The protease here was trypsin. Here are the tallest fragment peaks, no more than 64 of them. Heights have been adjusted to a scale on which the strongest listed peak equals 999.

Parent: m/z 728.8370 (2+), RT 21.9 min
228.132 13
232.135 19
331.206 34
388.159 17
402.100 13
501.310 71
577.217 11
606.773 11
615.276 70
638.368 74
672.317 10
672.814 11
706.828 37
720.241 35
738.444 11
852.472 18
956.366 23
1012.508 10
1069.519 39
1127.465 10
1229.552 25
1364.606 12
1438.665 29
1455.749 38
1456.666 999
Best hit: [Carbamidomethyl]-GIC[Carbamidomethyl]GC[Carbamidomethyl]DVHGIVGR
Confidence: 70%
Explained peaks: {"b2": 228.132, "y2": 232.135, "y3": 331.206, "b3": 388.159, "y5": 501.310, "y11-NH3²⁺": 606.773, "y11²⁺": 615.276, "y6": 638.368, "b6": 720.241, "y8": 852.472, "b8": 956.366, "y9": 1012.508, "y10": 1069.519, "y11": 1229.552, "parent": 1456.666}